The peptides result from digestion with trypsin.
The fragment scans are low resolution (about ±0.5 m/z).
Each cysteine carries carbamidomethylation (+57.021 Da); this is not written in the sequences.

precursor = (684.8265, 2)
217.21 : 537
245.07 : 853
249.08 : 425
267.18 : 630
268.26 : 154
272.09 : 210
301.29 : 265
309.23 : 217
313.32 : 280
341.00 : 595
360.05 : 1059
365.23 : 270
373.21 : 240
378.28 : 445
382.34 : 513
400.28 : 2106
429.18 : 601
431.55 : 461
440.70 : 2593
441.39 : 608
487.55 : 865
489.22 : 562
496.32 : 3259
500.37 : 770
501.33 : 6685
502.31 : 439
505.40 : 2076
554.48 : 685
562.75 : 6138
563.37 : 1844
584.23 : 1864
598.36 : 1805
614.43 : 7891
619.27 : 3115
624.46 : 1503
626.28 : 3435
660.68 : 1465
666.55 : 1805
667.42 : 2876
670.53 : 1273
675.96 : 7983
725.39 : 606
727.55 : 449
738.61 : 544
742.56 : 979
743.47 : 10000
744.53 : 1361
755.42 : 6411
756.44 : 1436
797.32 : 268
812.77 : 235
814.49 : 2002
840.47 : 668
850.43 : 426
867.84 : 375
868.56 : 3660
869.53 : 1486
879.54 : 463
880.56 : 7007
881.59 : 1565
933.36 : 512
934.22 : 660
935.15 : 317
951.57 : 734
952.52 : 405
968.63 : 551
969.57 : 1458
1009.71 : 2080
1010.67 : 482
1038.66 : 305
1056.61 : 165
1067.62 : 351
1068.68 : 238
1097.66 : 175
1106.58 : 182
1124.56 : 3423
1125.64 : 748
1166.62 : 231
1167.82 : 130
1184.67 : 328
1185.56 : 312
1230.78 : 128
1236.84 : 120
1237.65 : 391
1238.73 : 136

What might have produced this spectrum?
MLDEHEITSQR[Label:13C(6)15N(4)], 99%

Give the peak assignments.
  217.21 a2
  245.07 b2
  313.32 y2
  382.34 y3-H2O
  400.28 y3
  440.70 y7++
  489.22 b4
  501.33 y4
  502.31 y4 M+1
  505.40 y8++
  562.75 y9++
  598.36 a5
  614.43 y5
  619.27 y10++
  626.28 b5
  675.96 precursor-H2O++
  725.39 y6-H2O
  743.47 y6
  744.53 y6 M+1
  755.42 b6
  756.44 b6 M+1
  840.47 a7
  850.43 b7-H2O
  868.56 b7
  869.53 b7 M+1
  880.56 y7
  881.59 y7 M+1
  951.57 b8-H2O
  952.52 b8-H2O M+1
  969.57 b8
  1009.71 y8
  1010.67 y8 M+1
  1038.66 b9-H2O
  1056.61 b9
  1106.58 y9-H2O
  1124.56 y9
  1125.64 y9 M+1
  1166.62 b10-H2O
  1184.67 b10
  1237.65 y10
  1238.73 y10 M+1

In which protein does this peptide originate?
Cytokinin riboside 5'-monophosphate phosphoribohydrolase (NWMN_0649, A0A0H3KBF3), residues 67 to 77.